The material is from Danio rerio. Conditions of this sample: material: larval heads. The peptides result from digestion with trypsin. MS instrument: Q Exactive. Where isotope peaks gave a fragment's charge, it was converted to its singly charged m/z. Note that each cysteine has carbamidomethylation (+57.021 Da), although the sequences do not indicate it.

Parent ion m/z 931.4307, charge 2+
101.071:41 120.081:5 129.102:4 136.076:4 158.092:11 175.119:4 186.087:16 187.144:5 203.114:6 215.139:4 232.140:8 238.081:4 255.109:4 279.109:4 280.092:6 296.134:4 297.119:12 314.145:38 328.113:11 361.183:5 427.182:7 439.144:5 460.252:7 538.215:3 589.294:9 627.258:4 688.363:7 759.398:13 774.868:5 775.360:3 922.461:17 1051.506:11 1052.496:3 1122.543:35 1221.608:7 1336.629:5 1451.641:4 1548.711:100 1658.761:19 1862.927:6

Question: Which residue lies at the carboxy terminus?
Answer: R, arginine.

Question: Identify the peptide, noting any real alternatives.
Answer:
  NAQPDDVAEYAVEVEGR (prob. 0.99)

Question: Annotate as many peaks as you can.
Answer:
mz,ion
101.071,Q immonium
136.076,Y immonium
158.092,a2
175.119,y1
186.087,b2
232.140,y2
296.134,b3-H2O
297.119,b3-NH3
314.145,b3
328.113,PDD internal
361.183,y3
427.182,PDDV internal
460.252,y4
589.294,y5
627.258,PDDVAE internal
688.363,y6
759.398,y7
774.868,y14(2+)
922.461,y8
1051.506,y9
1122.543,y10
1221.608,y11
1336.629,y12
1548.711,y14
1658.761,y15-H2O

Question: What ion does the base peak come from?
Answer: The m/z 1548.711 peak is y14, meaning the last 14 residues (PDDVAEYAVEVEGR), charge 1+.

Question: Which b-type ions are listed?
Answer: b2 and b3.

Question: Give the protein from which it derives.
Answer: Titin isoform X1 (ttn.1, A0AC58GHJ4), residues 5642 to 5658.